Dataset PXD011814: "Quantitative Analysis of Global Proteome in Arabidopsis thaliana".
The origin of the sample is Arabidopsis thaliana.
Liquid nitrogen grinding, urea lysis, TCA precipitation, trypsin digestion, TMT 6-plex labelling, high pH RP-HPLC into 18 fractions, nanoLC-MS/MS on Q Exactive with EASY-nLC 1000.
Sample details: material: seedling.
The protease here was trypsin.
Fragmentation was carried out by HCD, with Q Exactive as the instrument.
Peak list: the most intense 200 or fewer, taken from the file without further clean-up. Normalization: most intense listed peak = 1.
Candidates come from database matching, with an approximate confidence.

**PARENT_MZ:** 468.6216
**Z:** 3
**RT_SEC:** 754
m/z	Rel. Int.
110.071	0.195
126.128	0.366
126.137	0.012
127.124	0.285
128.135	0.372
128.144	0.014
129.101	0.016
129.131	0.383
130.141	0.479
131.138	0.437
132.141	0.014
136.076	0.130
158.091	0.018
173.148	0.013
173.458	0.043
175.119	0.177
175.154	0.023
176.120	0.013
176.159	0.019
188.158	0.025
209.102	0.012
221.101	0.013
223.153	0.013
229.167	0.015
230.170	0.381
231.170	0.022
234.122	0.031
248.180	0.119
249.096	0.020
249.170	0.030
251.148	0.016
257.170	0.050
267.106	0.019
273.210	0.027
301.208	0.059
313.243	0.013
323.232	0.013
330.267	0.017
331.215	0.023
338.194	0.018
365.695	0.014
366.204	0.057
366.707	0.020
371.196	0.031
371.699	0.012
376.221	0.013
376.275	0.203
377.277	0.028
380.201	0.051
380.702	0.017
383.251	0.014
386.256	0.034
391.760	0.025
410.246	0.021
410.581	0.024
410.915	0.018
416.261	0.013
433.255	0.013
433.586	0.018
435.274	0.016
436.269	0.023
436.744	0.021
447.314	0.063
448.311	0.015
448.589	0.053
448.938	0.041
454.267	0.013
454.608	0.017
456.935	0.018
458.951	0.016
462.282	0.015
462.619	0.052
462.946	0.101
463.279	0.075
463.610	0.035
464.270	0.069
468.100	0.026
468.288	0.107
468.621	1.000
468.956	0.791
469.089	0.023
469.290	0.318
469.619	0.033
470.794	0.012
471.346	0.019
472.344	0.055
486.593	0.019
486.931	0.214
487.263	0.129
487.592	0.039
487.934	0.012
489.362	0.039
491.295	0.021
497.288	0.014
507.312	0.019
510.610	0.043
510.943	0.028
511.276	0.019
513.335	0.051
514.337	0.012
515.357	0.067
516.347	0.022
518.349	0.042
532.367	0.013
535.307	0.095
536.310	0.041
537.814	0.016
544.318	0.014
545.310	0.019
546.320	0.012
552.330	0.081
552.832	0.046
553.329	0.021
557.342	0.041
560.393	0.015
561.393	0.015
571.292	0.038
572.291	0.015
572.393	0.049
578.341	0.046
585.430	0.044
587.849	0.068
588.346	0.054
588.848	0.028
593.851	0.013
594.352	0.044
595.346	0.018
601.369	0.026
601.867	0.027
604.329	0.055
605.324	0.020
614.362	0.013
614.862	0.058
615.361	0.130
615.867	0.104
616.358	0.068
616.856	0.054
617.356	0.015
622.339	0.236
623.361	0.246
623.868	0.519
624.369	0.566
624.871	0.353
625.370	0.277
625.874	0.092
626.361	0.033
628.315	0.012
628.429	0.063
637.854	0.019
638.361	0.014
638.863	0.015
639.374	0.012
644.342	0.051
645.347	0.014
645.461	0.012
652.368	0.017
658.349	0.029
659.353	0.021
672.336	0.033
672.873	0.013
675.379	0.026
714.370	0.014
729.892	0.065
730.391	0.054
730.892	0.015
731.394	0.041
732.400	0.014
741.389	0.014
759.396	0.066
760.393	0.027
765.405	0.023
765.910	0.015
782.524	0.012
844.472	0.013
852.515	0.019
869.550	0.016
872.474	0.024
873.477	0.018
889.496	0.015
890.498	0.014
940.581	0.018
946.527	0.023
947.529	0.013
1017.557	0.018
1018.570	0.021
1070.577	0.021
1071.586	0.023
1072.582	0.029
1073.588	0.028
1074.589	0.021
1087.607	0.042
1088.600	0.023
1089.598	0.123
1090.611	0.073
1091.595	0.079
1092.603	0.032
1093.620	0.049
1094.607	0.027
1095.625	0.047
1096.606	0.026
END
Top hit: [TMT6plex]-AYASHLK[TMT6plex]R
Assignment confidence: confident, 99%
Mods: a TMT 6/10/11-plex tag on the N-terminus and a TMT 6/10/11-plex tag on K7; Elemental formula: C58[13C]8H108N16[15N]2O15; Theoretical neutral mass: 1402.8451 Da; Bond coverage: 7 of 7; Measured neutral mass: 1402.843 Da
Fragment matches:
* 175.119 = y1
* 532.367 = y2
* 645.461 = y3
* 323.232 = y3²⁺
* 782.524 = y4
* 391.760 = y4²⁺
* 869.550 = y5
* 435.274 = y5²⁺
* 940.581 = y6
* 470.794 = y6²⁺
* 552.330 = y7²⁺
* 301.208 = b1
* 464.270 = b2
* 535.307 = b3
* 622.339 = b4
* 759.396 = b5
* 380.201 = b5²⁺
* 872.474 = b6
* 436.744 = b6²⁺
* 158.091 = y1-NH3
* 515.357 = y2-NH3
* 628.429 = y3-NH3
* 383.251 = y4-NH3²⁺
* 852.515 = y5-NH3
* 462.282 = y6-NH3²⁺
* 604.329 = b4-H2O
* 741.389 = b5-H2O
* 371.196 = b5-H2O²⁺
* 273.210 = a1
* 436.269 = a2
* 507.312 = a3
* 462.619 = p-H2O³⁺
* 462.946 = p-NH3³⁺
* 468.621 = p³⁺
* 110.071 = immonium H
* 136.076 = immonium Y
* 230.170 = intact tag
* 126.128 = tag reporter
* 127.124 = tag reporter
* 128.135 = tag reporter
* 129.131 = tag reporter
* 130.141 = tag reporter
* 131.138 = tag reporter
* 132.141 = tag reporter isotope
* 176.120 = y1 isotope
* 231.170 = intact tag isotope
* 371.699 = b5-H2O²⁺ isotope
* 380.702 = b5²⁺ isotope
* 463.279 = p-NH3³⁺ isotope
* 463.610 = p-NH3³⁺ 2nd isotope
* 468.956 = p³⁺ isotope
* 469.290 = p³⁺ 2nd isotope
* 536.310 = b3 isotope
* 552.832 = y7²⁺ isotope
* 553.329 = y7²⁺ 2nd isotope
* 760.393 = b5 isotope
* 873.477 = b6 isotope